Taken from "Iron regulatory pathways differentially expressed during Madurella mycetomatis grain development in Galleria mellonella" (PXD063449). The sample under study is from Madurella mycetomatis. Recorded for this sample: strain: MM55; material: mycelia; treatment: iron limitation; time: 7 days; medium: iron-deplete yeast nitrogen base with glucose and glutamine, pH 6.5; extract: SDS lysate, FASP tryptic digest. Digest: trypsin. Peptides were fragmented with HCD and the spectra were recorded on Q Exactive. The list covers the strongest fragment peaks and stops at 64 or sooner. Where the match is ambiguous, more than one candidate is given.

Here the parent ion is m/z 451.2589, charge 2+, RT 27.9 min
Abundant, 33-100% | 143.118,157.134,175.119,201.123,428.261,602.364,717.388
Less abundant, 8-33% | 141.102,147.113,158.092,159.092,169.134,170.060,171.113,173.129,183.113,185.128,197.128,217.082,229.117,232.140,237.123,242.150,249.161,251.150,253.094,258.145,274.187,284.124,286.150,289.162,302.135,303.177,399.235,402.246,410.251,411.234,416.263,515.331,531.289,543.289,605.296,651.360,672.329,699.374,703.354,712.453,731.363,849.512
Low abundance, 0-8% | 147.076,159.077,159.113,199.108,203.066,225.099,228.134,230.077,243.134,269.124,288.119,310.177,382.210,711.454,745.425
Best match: AIDSVLQR - 99%
Elemental formula: C38H68N12O13
Calculated monoisotopic mass: 900.5029 Da
Mass error: +0.4 ppm
Matched intensity: 38%
Cleavages seen: 6 of 7
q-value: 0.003
Protein: Synaptobrevin homolog YKT6 (MMYC01_203067, A0A175W5Y9)
Organism: Madurella mycetomatis
Measured neutral mass: 900.503 Da
Peaks accounted for: y1 (175.119); y2 (303.177); y3 (416.263); y4 (515.331); y5 (602.364); y6 (717.388); b2 (185.128); y1-17 (158.092); y2-17 (286.150); y3-17 (399.235); y6-18 (699.374); a2 (157.134); DSV-18 internal (284.124); DSV internal (302.135)